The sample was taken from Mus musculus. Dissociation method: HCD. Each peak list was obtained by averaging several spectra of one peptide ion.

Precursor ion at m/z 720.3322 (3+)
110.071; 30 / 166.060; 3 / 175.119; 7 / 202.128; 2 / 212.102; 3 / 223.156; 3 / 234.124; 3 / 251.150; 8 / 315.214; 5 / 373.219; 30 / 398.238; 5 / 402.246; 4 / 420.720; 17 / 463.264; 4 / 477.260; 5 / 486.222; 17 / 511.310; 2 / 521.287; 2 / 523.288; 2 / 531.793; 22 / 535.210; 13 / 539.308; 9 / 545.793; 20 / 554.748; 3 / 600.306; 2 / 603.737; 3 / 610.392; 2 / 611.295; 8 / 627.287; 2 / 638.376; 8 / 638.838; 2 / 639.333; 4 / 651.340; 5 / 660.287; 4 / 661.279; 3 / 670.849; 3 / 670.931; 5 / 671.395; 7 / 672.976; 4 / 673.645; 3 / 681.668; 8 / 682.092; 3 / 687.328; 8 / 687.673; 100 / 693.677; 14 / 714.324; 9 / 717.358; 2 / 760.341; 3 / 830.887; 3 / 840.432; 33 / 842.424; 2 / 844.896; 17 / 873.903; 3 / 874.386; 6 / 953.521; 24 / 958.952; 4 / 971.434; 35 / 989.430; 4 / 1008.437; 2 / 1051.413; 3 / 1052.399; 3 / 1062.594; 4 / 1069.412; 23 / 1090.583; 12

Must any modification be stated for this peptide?
Yes, the following: an iTRAQ 4-plex tag on the N-terminus, carbamidomethylation on C12 and phosphorylation on S15.

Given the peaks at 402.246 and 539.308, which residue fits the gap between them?
Gap of 137.062 observed, consistent with residue mass 137.059 for histidine (H).

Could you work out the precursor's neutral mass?
Taking the proton mass 1.00728 off the m/z and then multiplying by 3 gives 2157.975 Da.

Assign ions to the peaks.
ion	m/z
imm H	110.071
y(1)	175.119
b(1)	202.128
int PN	212.102
int LH-CO	223.156
int LH	251.150
b(2)	315.214
y(3)	373.219
b(3)	402.246
b(7)++	420.720
b(8)++	477.260
y(9)-H3PO4++	486.222
a(4)	511.310
b(4)-H2O	521.287
y(9)++	535.210
b(4)	539.308
b(9)++	545.793
y(10)-H3PO4++	554.748
y(6)-H3PO4	600.306
y(10)++	603.737
y(11)-H3PO4++	611.295
b(5)	638.376
b(11)++	651.340
y(11)++	660.287
parent-H3PO4+++	687.673
parent-H2O+++	714.324
y(7)-H3PO4	760.341
b(7)	840.432
b(15)-H3PO4++	844.896
y(16)-H3PO4++	873.903
y(8)-H3PO4	874.386
b(8)	953.521
y(9)-H3PO4	971.434
y(9)-H2O	1051.413
y(9)-NH3	1052.399
a(9)	1062.594
y(9)	1069.412
b(9)	1090.583

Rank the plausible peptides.
(+144.10)-GLSHVSDLHPNC(+57.02)TGS(+79.97)PTR - highly likely